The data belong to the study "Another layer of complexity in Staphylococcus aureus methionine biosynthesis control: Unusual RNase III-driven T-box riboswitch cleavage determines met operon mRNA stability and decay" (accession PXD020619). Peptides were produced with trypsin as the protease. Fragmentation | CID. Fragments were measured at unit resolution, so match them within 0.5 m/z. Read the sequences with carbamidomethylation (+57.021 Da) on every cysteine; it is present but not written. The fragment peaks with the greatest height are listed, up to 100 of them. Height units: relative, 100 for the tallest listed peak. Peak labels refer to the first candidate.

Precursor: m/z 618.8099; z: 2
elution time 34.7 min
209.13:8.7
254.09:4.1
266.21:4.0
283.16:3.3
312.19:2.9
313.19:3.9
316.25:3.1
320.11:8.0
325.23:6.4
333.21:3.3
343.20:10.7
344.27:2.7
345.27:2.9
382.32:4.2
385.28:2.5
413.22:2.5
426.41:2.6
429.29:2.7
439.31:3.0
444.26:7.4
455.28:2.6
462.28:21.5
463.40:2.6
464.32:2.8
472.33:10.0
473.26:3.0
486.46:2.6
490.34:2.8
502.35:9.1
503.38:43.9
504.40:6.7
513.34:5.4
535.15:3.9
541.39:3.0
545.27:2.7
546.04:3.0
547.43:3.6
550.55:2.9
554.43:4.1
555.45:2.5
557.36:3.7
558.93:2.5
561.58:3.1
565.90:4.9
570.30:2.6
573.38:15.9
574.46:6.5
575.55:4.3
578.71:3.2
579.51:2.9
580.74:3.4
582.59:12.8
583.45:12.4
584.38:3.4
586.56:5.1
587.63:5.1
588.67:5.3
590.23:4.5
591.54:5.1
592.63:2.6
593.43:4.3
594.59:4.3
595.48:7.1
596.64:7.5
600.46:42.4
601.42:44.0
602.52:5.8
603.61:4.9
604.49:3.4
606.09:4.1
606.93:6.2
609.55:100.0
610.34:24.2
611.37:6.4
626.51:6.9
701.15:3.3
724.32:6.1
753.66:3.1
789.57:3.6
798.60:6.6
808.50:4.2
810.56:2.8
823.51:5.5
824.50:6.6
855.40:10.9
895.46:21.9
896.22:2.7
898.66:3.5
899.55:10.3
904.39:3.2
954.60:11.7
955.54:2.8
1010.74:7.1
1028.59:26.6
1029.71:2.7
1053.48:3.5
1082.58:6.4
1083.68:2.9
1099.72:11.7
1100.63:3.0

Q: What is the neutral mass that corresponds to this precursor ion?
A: Take the m/z, subtract 1.00728, multiply what remains by 2, and you get 1235.605 Da.

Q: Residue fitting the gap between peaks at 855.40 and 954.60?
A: The residue matching the gap of 99.20 is valine (V), residue mass 99.07.

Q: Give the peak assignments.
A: y2 +QK[Label:13C(6)15N(2)] = 283.16, y3 +V = 382.32, y4 +M = 513.34, y5 +I = 626.51, y8 +TGD = 899.55, y9 +E = 1028.59, y10 +A = 1099.72, b2 +HA = 209.13, b4 +ET = 439.31, b8 = 855.40, b9 +V = 954.60, y2-17 = 266.21, b3-18 = 320.11, precursor-18^2+ = 609.55, b9 13C = 955.54, y9 13C = 1029.71, y10 13C = 1100.63

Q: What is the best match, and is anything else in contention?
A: HAETGDIMVQK[Label:13C(6)15N(2)] (very strong)

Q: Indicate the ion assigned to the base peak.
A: What appears at m/z 609.55 is precursor-18^2+, namely the whole peptide after loss of water.

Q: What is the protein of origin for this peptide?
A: UDP-glucose 4-epimerase (capE, A0A0H3K6B9), residues 215 to 225.

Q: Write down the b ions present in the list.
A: b2, b4, b8 and b9.

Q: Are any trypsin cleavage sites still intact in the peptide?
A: Count: 0.